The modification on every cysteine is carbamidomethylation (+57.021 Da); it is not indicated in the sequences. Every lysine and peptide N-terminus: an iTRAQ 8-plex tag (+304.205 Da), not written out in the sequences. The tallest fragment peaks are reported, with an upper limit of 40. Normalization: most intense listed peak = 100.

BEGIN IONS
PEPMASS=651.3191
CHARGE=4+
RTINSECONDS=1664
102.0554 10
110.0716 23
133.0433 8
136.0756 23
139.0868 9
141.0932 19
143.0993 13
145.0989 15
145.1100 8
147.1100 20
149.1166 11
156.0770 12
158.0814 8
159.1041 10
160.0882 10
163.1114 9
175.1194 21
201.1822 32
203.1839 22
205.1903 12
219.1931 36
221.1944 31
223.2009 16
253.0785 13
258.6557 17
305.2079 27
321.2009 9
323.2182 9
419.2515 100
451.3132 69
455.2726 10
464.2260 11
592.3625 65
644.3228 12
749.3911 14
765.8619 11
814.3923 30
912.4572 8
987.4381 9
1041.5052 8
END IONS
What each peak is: immonium E (102.0554); immonium C(cam) (133.0433); immonium Y (136.0756); y1 (175.1194); b1 (419.2515); y7 2+ (644.3228); y9 2+ (765.8619); y10 2+ (814.3923); y13 2+ (987.4381)
Top candidate: NPLGCEPNEYQCDNKR - 90%
Modified residues: only the fixed ones; Precursor error: -2.0 ppm; Explained intensity: 28%; Bonds covered: 6 of 15; From protein: Basement membrane-specific heparan sulfate proteoglycan core protein (C7M84_024880, A0A3R7MHL2); Protein positions: 124-139; Protein's organism: Penaeus vannamei; Neutral mass: 2601.247 Da; Peptide ends: one end was not made by the enzyme

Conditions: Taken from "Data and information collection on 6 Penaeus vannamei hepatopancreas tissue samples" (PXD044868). Sample: Penaeus vannamei. Experimental condition: material: hepatopancreas; treatment: white spot syndrome virus infection; time: 12 h post infection. The protein sample was treated with trypsin for digestion. The data come from Q Exactive HF.